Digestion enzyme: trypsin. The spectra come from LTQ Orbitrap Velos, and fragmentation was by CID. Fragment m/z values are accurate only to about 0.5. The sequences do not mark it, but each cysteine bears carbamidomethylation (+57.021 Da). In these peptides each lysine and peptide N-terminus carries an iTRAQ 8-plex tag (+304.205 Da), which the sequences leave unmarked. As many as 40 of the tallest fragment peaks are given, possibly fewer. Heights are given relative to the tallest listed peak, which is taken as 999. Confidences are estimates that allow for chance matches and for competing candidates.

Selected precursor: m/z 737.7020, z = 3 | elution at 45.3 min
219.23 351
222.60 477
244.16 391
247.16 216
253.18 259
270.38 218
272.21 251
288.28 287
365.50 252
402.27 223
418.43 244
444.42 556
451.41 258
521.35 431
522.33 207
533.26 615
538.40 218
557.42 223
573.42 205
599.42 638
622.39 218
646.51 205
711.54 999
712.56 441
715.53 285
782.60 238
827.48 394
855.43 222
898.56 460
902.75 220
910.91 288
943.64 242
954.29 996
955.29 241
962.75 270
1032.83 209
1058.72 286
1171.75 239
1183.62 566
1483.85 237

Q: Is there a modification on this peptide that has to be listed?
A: Nope.

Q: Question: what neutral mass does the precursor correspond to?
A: In daltons, 2210.084, from (m/z − 1.00728) × 3.

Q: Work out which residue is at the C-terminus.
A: R, arginine.

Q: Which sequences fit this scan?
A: {"SETCTGQDLADLGDRLR": "firm, 99%"}

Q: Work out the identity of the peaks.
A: 288.28 [y2] | 444.42 [y3] | 222.60 [y3²⁺] | 365.50 [y6²⁺] | 715.53 [y13²⁺] | 910.91 [y16²⁺] | 521.35 [b2] | 622.39 [b3] | 782.60 [b4] | 1183.62 [b8] | 962.75 [b15²⁺] | 270.38 [y2-H2O] | 599.42 [y5-NH3] | 711.54 [y6-H2O] | 855.43 [a5] | 712.56 [y6-H2O M+1]

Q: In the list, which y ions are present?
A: y2, y3, y6, y13 and y16.

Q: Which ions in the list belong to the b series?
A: b2, b3, b4, b8 and b15.